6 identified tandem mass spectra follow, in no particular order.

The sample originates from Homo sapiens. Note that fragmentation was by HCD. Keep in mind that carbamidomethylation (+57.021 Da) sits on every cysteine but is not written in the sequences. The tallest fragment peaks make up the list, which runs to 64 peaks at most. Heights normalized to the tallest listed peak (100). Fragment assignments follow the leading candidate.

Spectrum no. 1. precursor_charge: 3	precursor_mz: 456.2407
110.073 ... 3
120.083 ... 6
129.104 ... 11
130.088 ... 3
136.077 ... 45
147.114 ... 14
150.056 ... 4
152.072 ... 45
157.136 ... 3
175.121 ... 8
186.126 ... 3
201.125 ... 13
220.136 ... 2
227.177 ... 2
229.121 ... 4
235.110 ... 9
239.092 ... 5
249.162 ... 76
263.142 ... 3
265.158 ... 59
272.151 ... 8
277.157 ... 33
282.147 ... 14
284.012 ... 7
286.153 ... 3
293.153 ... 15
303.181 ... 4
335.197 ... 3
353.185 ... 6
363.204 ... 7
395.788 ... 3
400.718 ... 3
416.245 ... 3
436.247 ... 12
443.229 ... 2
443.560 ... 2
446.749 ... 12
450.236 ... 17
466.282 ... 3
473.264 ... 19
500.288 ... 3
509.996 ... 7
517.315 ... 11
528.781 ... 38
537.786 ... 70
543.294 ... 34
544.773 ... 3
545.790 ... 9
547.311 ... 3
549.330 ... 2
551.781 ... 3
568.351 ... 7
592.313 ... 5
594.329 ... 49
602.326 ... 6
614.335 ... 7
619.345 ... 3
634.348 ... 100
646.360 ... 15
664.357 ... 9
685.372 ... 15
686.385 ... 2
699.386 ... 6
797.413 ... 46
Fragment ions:
| m/z | ion |
|---|---|
| 175.121 | y1 |
| 303.181 | y2 |
| 517.315 | y4 |
| 646.360 | y5 |
| 416.245 | y7++ |
| 473.264 | y8++ |
| 537.786 | y9++ |
| 594.329 | y10++ |
| 286.153 | y2-NH3 |
| 500.288 | y4-NH3 |
| 528.781 | y9-H2O++ |
| 110.073 | imm H |
Top candidate: (ac)-HLENGKETLQR
Match confidence: very likely, 90%
Mods: acetylation on the N-terminus; Chemical formula: C57H95N19O20; Calculated monoisotopic mass: 1365.7001 Da

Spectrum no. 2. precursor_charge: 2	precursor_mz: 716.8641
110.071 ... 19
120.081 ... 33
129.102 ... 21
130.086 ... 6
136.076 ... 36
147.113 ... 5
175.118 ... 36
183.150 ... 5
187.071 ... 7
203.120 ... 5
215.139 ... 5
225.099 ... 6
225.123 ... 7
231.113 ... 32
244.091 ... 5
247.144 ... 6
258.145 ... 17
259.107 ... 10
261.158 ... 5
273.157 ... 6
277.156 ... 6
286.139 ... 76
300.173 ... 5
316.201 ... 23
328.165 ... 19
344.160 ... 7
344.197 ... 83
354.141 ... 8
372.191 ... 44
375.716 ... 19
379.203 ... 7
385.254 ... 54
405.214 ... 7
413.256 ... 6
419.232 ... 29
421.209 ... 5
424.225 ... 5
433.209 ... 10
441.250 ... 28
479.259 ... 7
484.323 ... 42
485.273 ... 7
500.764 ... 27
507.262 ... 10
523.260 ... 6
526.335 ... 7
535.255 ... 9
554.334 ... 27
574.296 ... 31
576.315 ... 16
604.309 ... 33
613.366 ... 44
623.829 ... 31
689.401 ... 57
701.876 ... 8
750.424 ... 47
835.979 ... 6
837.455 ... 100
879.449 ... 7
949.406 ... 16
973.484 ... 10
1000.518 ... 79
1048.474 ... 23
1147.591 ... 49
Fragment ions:
| m/z | ion |
|---|---|
| 175.118 | y1 |
| 385.254 | y3 |
| 484.323 | y4 |
| 613.366 | y5 |
| 750.424 | y6 |
| 375.716 | y6++ |
| 837.455 | y7 |
| 419.232 | y7++ |
| 1000.518 | y8 |
| 500.764 | y8++ |
| 1147.591 | y9 |
| 574.296 | y9++ |
| 623.829 | y10++ |
| 187.071 | b2 |
| 286.139 | b3 |
| 433.209 | b4 |
| 949.406 | b8 |
| 1048.474 | b9 |
| 258.145 | a3 |
| 405.214 | a4 |
| 225.099 | int SH |
| 247.144 | int VF |
| 354.141 | int SHE |
| 110.071 | imm H |
| 120.081 | imm F |
| 136.076 | imm Y |
Top candidate: ADVFYSHEVPLR
Match confidence: near certain, 99%
Mods: none; Chemical formula: C66H97N17O19; Calculated monoisotopic mass: 1431.7147 Da

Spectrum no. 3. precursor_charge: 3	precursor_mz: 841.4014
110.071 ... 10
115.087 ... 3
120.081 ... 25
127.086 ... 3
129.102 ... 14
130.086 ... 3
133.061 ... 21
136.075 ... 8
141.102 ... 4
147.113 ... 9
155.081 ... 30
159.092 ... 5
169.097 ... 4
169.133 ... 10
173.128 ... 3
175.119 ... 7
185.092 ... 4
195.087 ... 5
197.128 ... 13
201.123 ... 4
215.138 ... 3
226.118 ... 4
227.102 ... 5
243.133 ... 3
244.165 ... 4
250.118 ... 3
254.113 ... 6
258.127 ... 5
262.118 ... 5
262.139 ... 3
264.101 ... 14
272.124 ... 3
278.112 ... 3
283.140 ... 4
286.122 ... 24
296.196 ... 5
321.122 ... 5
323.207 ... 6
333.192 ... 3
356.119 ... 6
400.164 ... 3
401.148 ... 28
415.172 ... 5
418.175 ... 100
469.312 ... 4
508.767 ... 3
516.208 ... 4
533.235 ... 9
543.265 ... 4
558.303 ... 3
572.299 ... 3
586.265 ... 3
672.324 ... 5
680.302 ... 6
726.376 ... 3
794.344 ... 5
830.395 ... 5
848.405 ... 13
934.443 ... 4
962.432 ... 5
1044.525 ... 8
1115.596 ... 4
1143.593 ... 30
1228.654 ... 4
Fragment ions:
| m/z | ion |
|---|---|
| 133.061 | y1 |
| 264.101 | y2 |
| 321.122 | y3 |
| 418.175 | y4 |
| 586.265 | y6 |
| 195.087 | b2 |
| 415.172 | b4 |
| 543.265 | b5 |
| 848.405 | b8 |
| 1044.525 | b10 |
| 1143.593 | b11 |
| 572.299 | b11++ |
| 400.164 | y4-H2O |
| 401.148 | y4-NH3 |
| 672.324 | b6-H2O |
| 830.395 | b8-H2O |
| 1115.596 | a11 |
| 127.086 | int GP-CO |
| 141.102 | int AP-CO |
| 155.081 | int GP |
| 169.097 | int AP |
| 169.133 | int PV-CO |
| 185.092 | int PS |
| 197.128 | int PV |
| 226.118 | int GPA |
| 254.113 | int PSS-H2O |
| 262.118 | int FN |
| 272.124 | int PSS |
| 278.112 | int GGY |
| 283.140 | int GGPA |
| 286.122 | int PGM |
| 296.196 | int PVV |
| 533.235 | int PSSFN |
| 680.302 | int PSSFNF |
| 110.071 | imm H |
| 120.081 | imm F |
| 136.075 | imm Y |
Top candidate: HGGYKFSAPVVPSSFNFGGPAPGMN
Match confidence: very likely, 90%
Mods: none; Chemical formula: C116H164N30O32S; Calculated monoisotopic mass: 2521.1849 Da

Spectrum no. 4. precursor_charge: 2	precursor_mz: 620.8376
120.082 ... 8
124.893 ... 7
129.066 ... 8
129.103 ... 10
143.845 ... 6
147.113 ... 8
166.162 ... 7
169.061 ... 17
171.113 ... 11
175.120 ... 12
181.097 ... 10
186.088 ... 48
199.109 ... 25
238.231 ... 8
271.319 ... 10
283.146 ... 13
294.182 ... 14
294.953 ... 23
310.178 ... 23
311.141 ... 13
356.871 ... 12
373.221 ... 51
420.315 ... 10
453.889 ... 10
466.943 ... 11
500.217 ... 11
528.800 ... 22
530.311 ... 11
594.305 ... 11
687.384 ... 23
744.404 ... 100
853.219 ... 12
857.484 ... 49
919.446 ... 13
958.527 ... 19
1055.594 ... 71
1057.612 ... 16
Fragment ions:
| m/z | ion |
|---|---|
| 175.120 | y1 |
| 373.221 | y3 |
| 687.384 | y7 |
| 744.404 | y8 |
| 857.484 | y9 |
| 958.527 | y10 |
| 1055.594 | y11 |
| 186.088 | b2 |
| 169.061 | b2-NH3 |
| 171.113 | int LG |
| 181.097 | int PT-H2O |
| 199.109 | int PT |
Top candidate: GQPTLGGTGVPTR
Match confidence: near certain, 99%
Mods: none; Chemical formula: C52H89N17O18; Calculated monoisotopic mass: 1239.6571 Da

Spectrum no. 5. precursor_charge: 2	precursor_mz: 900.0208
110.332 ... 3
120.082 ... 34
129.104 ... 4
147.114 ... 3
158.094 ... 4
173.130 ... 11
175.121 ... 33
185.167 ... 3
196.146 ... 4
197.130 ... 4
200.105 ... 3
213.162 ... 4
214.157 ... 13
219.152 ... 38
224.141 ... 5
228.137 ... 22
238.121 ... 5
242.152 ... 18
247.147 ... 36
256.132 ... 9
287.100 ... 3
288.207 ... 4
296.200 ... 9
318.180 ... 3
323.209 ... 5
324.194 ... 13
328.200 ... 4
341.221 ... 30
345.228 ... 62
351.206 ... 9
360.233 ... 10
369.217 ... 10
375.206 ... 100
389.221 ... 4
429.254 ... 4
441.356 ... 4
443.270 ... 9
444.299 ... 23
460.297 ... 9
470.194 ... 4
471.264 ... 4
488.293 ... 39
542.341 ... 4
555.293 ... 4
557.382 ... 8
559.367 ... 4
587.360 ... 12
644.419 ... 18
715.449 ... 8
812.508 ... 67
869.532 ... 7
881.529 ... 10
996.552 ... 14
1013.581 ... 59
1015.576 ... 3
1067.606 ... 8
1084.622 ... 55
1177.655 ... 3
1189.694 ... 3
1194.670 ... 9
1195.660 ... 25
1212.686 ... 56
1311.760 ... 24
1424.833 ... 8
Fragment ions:
| m/z | ion |
|---|---|
| 175.121 | y1 |
| 288.207 | y2 |
| 345.228 | y3 |
| 444.299 | y4 |
| 557.382 | y5 |
| 644.419 | y6 |
| 715.449 | y7 |
| 812.508 | y8 |
| 1013.581 | y10 |
| 1084.622 | y11 |
| 1212.686 | y12 |
| 1311.760 | y13 |
| 1424.833 | y14 |
| 247.147 | b2 |
| 375.206 | b3 |
| 488.293 | b4 |
| 587.360 | b5 |
| 158.094 | y1-NH3 |
| 328.200 | y3-NH3 |
| 881.529 | y9-H2O |
| 996.552 | y10-NH3 |
| 1067.606 | y11-NH3 |
| 1194.670 | y12-H2O |
| 1195.660 | y12-NH3 |
| 471.264 | b4-NH3 |
| 219.152 | a2 |
| 460.297 | a4 |
| 559.367 | a5 |
| 185.167 | int LV-CO |
| 200.105 | int QA |
| 213.162 | int LV |
| 214.157 | int QL-CO |
| 228.137 | int VQ |
| 238.121 | int SPA-H2O |
| 242.152 | int QL |
| 256.132 | int SPA |
| 341.221 | int VQL |
| 369.217 | int PASL |
| 120.082 | imm F |
Top candidate: FVQLVQANSPASLVGLR
Match confidence: near certain, 99%
Mods: none; Chemical formula: C81H135N23O23; Calculated monoisotopic mass: 1798.0101 Da

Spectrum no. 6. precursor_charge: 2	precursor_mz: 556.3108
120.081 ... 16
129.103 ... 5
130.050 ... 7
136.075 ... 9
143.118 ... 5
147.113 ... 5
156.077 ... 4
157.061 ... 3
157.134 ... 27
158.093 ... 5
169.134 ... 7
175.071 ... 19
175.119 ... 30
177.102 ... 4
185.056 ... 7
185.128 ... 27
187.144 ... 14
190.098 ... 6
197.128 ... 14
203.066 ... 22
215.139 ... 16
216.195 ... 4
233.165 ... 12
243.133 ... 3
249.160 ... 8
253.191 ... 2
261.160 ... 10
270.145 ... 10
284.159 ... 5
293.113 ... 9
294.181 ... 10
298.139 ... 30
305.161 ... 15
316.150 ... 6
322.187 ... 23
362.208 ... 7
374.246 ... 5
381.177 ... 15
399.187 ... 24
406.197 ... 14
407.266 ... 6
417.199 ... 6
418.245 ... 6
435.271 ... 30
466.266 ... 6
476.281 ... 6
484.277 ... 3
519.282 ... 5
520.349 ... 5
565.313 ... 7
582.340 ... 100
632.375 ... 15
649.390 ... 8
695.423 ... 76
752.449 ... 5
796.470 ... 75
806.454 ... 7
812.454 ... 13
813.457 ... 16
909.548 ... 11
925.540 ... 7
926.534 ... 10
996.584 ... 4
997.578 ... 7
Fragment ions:
| m/z | ion |
|---|---|
| 175.119 | y1 |
| 322.187 | y2 |
| 435.271 | y3 |
| 582.340 | y4 |
| 695.423 | y5 |
| 796.470 | y6 |
| 909.548 | y7 |
| 996.584 | y8 |
| 203.066 | b2 |
| 316.150 | b3 |
| 417.199 | b4 |
| 158.093 | y1-NH3 |
| 305.161 | y2-NH3 |
| 418.245 | y3-NH3 |
| 565.313 | y4-NH3 |
| 185.056 | b2-H2O |
| 298.139 | b3-H2O |
| 399.187 | b4-H2O |
| 175.071 | a2 |
| 187.144 | int LT-CO |
| 197.128 | int LT-H2O |
| 215.139 | int LT |
| 233.165 | int LF-CO |
| 261.160 | int LF |
| 362.208 | int TLF |
| 374.246 | int LFL |
| 120.081 | imm F |
Top candidate: DSLTLFLFR
Match confidence: near certain, 99%
Mods: none; Chemical formula: C53H82N12O14; Calculated monoisotopic mass: 1110.6073 Da